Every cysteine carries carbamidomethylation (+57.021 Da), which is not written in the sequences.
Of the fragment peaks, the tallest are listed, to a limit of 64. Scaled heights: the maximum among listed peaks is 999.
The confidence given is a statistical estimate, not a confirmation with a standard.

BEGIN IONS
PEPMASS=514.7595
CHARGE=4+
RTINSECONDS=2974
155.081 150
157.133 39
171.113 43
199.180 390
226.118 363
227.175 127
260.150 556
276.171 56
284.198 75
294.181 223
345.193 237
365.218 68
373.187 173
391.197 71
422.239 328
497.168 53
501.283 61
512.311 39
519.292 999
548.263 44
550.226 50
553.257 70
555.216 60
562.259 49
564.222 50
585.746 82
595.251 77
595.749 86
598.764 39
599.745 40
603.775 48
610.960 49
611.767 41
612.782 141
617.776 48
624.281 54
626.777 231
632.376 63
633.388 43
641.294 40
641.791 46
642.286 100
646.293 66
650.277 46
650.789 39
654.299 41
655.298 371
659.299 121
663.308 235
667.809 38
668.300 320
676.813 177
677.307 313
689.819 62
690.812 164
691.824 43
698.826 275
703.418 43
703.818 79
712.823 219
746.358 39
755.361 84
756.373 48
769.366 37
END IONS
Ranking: {"IIGLDQVAGMSETALPGAFK + a potassium ion in place of a proton (+37.956 Da) (site open)": "90%"}
Protein's organism: Homo sapiens | Observed mass: 2055.009 Da
Fragment annotation:
519.29	y5
260.15	y5²⁺
199.18	a2
226.12	int. PGA
422.24	y4
294.18	y2
373.19	int. PGAF
227.18	b2
659.30	y13²⁺
284.20	b3
365.22	y3
632.38	y6
276.17	y2-H2O
703.42	y7
512.31	b5
650.79	y13-NH3²⁺

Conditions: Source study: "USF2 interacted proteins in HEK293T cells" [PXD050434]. Organism(s): Homo sapiens. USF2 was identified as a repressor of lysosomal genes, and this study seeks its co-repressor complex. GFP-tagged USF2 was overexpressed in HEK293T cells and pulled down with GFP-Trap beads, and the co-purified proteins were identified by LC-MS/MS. Digest: trypsin. The peptide ions were fragmented by HCD; the mass spectrometer was Orbitrap Exploris 240.